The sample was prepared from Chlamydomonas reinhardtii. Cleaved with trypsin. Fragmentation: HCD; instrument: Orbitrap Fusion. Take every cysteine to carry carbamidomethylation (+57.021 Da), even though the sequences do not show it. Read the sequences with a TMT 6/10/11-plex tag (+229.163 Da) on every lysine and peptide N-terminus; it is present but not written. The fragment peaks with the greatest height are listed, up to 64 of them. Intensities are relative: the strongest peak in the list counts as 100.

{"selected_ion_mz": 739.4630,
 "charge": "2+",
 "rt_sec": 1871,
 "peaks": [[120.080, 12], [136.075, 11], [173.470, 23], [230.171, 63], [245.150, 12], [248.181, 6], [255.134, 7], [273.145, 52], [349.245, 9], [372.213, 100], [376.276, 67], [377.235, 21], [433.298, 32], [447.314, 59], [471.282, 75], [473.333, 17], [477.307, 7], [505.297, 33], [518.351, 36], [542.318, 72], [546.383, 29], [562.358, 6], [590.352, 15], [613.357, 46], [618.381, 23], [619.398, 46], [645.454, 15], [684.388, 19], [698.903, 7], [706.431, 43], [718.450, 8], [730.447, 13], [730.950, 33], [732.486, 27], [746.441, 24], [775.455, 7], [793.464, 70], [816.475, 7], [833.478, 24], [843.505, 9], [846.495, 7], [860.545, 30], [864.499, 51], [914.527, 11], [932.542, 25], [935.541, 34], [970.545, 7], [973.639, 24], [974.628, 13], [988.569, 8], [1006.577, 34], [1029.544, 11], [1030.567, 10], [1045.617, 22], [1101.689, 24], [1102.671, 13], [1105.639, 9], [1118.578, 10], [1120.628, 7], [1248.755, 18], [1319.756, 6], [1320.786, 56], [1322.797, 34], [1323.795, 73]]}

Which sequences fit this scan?
1. FQLQSVLGK, 99%

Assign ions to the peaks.
- 376.276: y1
- 230.171: intact tag
- 730.950: precursor-NH3++
- 505.297: b2
- 433.298: y2
- 860.545: y6
- 546.383: y3
- 732.486: y5
- 932.542: b6
- 746.441: b4
- 1101.689: y8
- 973.639: y7
- 833.478: b5
- 618.381: b3
- 1045.617: b7
- 377.235: b1
- 645.454: y4
- 730.447: precursor-H2O++
- 120.080: imm F
- 914.527: b6-H2O
- 843.505: y6-NH3
- 349.245: a1
- 718.450: a4
- 477.307: a2

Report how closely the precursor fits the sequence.
Calc. m/z 739.4608, error +3.0 ppm.

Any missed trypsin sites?
Missed cleavages: none.

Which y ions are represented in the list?
y1, y2, y3, y4, y5, y6, y7 and y8.

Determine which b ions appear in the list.
b1, b2, b3, b4, b5, b6 and b7.